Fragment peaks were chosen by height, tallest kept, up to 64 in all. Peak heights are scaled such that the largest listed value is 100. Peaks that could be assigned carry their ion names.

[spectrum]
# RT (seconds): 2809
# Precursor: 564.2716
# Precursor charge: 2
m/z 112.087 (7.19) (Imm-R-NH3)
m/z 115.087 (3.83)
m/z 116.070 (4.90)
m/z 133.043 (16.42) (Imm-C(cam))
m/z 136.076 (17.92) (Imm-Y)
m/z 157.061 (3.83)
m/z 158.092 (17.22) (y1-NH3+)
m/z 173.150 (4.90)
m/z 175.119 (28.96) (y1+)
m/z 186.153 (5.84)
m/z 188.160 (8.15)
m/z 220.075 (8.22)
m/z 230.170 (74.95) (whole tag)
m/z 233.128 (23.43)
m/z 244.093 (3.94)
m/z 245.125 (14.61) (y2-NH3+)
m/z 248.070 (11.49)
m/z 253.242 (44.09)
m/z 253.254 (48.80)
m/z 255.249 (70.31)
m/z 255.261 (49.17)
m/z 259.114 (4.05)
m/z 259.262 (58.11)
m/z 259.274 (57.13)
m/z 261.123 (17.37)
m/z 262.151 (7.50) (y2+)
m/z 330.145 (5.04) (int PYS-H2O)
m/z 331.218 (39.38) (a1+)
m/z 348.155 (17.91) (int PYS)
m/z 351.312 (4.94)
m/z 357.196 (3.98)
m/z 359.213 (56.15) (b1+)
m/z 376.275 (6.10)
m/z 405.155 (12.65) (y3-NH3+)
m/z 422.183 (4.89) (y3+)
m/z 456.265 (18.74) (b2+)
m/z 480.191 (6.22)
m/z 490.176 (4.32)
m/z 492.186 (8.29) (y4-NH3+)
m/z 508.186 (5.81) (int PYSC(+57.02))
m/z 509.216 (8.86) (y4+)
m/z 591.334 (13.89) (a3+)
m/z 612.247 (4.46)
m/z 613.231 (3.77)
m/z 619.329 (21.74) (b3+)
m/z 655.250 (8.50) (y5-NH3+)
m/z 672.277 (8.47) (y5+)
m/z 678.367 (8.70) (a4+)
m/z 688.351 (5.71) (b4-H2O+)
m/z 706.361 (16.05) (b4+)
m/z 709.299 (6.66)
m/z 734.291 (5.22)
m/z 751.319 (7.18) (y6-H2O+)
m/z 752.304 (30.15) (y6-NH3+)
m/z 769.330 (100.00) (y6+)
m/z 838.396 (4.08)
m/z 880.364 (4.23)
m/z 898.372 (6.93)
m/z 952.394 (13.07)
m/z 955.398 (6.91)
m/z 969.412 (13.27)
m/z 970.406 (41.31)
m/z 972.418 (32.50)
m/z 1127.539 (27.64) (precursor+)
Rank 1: (+229.16)-EPYSC(+57.02)SR 99%
PTMs: a TMT 6/10/11-plex tag on the N-terminus and carbamidomethylation on C5; Calculated mass: 1126.5280 Da; Error: +0.6 ppm; Intensity explained: 51%; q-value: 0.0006; Neutral mass: 1126.529 Da; Order not fixed by the main ion series: none

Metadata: The sample originates from Mytilus galloprovincialis. Sample details: material: oocytes; multiplexed conditions: seawater control, DMSO 1.5 M, ethylene glycol 1.5 M, each cryoprotectant with flash freezing or monitored slow freezing; fraction: 2. Digestion: trypsin. What were the spectra measured on? LTQ Orbitrap Elite.